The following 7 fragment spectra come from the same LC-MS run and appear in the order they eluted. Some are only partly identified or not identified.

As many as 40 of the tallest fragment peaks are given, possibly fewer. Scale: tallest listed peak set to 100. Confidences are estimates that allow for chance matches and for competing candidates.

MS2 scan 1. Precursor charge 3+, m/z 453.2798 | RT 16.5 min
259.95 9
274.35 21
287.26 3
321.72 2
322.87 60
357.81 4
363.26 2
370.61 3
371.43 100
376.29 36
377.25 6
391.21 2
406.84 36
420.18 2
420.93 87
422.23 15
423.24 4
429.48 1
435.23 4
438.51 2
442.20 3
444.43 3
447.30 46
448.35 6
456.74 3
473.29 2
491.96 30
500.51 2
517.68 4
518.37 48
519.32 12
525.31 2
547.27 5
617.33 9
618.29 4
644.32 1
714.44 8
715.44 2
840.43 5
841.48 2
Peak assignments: 259.95: y_3++; 274.35: b_3++; 287.26: b_1; 322.87: b_4++; 357.81: y_5++; 371.43: b_5++; 376.29: y_1; 377.25: y_1 M+1; 420.93: b_6++; 422.23: a_2; 447.30: y_2; 448.35: y_2 M+1; 491.96: b_8++; 518.37: y_3; 547.27: b_3; 617.33: y_4; 618.29: y_4 M+1; 644.32: b_4; 714.44: y_5; 715.44: y_5 M+1; 840.43: b_6; 841.48: b_6 M+1
What it could be:
#1 [TMT6plex]-GYPPPVAAK[TMT6plex] - 99%
Molecular formula: C59[13C]8H106N12[15N]2O15
Precursor error: +0.3 ppm
Source protein: Tight junction protein 2 (TJP2, Q9UDY2)
Protein positions: 1034-1042

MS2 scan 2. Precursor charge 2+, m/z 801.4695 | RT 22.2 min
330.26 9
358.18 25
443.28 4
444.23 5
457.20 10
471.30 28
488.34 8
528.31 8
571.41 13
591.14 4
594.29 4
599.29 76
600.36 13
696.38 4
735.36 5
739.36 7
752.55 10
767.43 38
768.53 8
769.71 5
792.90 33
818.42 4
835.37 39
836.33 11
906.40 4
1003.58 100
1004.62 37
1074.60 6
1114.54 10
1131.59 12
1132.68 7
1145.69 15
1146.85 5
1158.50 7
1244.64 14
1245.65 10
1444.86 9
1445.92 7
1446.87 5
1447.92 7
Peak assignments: 330.26: a_1; 358.18: b_1; 443.28: a_2; 457.20: y_4; 471.30: b_2; 528.31: y_5; 571.41: a_3; 599.29: b_3; 600.36: b_3 M+1; 696.38: b_4; 739.36: a_5; 767.43: b_5; 768.53: b_5 M+1; 792.90: prec-H2O++; 818.42: y_8-NH3; 835.37: y_8; 836.33: y_8 M+1; 906.40: y_9; 1003.58: y_10; 1004.62: y_10 M+1; 1074.60: b_8; 1114.54: y_11-NH3; 1131.59: y_11; 1132.68: y_11 M+1; 1145.69: b_9; 1146.85: b_9 M+1; 1244.64: y_12; 1245.65: y_12 M+1
What it could be:
#1 [TMT6plex]-QLQPAPPLAPQGR - 99%
Molecular formula: C69[13C]4H121N20[15N]O19
Precursor error: -0.5 ppm
Source protein: Insulin receptor substrate 2 (IRS2, Q9Y4H2)
Protein positions: 1206-1218

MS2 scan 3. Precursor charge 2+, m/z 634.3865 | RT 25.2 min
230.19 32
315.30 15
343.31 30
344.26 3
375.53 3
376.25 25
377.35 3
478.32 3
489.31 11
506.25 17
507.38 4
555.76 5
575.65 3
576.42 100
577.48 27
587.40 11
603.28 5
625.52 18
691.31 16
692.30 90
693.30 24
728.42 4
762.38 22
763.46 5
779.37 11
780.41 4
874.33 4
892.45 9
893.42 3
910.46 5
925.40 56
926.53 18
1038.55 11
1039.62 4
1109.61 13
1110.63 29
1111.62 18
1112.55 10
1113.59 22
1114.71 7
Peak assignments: 315.30: a_1; 343.31: b_1; 376.25: y_1; 377.35: y_1 M+1; 478.32: a_2; 489.31: y_2; 506.25: b_2; 507.38: b_2 M+1; 576.42: y_3; 577.48: y_3 M+1; 625.52: prec-H2O++; 691.31: y_4; 692.30: b_4; 693.30: b_4 M+1; 762.38: y_5; 763.46: y_5 M+1; 779.37: b_5; 780.41: b_5 M+1; 874.33: b_6-H2O; 892.45: b_6; 893.42: b_6 M+1; 925.40: y_6; 926.53: y_6 M+1
What it could be:
#1 [TMT6plex]-IYADSLK[TMT6plex] - 99%
Molecular formula: C53[13C]8H100N10[15N]2O16
Precursor error: -0.4 ppm
Source protein: Afadin (AFDN, P55196)
Protein positions: 252-258

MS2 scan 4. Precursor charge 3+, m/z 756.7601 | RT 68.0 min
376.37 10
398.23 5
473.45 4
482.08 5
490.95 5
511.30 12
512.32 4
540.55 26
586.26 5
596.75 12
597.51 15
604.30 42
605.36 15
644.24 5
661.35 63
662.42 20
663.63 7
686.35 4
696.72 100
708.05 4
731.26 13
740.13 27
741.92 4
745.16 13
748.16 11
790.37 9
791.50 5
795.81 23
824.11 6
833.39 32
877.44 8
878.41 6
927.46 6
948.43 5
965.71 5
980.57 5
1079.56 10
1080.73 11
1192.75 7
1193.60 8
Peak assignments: 376.37: y_1; 398.23: b_2; 511.30: b_3; 512.32: b_3 M+1; 540.55: b_9++; 596.75: b_10++; 604.30: y_3; 605.36: y_3 M+1; 661.35: y_4; 662.42: y_4 M+1; 696.72: b_12++; 740.13: b_13++; 745.16: y_12++; 790.37: y_5; 791.50: y_5 M+1; 824.11: b_15-H2O++; 833.39: b_15++; 877.44: y_6; 948.43: y_7; 980.57: b_8; 1079.56: b_9; 1192.75: b_10
What it could be:
#1 [TMT6plex]-PALPDGSLVIQASEGPMK[TMT6plex] - 99%
Molecular formula: C95[13C]8H172N22[15N]2O30S
Precursor error: -0.7 ppm
Source protein: Apoptosis-stimulating of p53 protein 2 (TP53BP2, Q13625)
Protein positions: 369-386

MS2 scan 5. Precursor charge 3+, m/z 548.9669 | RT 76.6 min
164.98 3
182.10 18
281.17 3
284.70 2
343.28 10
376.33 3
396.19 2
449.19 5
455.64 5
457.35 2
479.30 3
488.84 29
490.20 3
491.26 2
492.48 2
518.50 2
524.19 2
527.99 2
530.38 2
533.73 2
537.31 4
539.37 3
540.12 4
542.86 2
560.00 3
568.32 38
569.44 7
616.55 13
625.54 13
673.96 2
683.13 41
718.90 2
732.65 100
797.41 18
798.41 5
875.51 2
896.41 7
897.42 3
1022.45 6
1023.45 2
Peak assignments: 182.10: y_1; 281.17: y_2; 343.28: b_1; 396.19: y_3; 518.50: b_7++; 560.00: b_8-H2O++; 568.32: b_3; 569.44: b_3 M+1; 616.55: b_9-H2O++; 625.54: b_9++; 683.13: b_10++; 732.65: b_11++; 875.51: b_6
What it could be:
#1 [TMT6plex]-LPQPPIC[Carbamidomethyl]TIDVY - 99%
Molecular formula: C73[13C]4H122N15[15N]O21S
Precursor error: -0.4 ppm

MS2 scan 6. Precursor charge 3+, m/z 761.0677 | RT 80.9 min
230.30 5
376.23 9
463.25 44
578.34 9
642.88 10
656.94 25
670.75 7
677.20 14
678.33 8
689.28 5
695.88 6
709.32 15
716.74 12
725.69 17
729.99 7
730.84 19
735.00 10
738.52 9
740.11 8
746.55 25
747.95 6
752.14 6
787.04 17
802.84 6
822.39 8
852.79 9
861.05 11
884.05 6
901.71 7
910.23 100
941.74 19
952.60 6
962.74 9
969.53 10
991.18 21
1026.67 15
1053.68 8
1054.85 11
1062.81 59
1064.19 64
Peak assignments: 376.23: y_1; 463.25: y_2; 578.34: y_3; 656.94: b_11++; 677.20: b_4; 678.33: b_4 M+1; 689.28: y_10++; 709.32: y_4; 730.84: b_12++; 787.04: b_13++; 802.84: y_13++; 822.39: y_5; 852.79: b_14++; 910.23: b_15++; 941.74: y_15++; 952.60: y_6-NH3; 969.53: y_6; 991.18: y_16++
What it could be:
#1 [TMT6plex]-AVNYVGAGTVEFIMDSK[TMT6plex] and a sodium ion in place of a proton (+21.982 Da), position not fixed by the fragments - 90%
Source protein: Methylcrotonoyl-CoA carboxylase subunit alpha, mitochondrial (MCCC1, Q96RQ3)
Protein positions: 312-328

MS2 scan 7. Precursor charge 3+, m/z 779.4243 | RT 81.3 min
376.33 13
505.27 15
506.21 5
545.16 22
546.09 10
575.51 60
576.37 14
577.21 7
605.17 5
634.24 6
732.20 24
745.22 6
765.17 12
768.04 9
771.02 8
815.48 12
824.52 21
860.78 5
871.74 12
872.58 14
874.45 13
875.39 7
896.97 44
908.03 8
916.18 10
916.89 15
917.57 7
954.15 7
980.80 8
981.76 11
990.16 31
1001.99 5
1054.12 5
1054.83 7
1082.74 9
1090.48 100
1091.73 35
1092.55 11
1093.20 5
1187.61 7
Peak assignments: none
What it could be: no confident match

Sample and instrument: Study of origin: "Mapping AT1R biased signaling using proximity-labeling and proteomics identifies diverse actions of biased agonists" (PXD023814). The specimen is from Homo sapiens. Digested with trypsin. Fragment ions were generated by CID. Expect fragment mass errors of up to 0.5 m/z.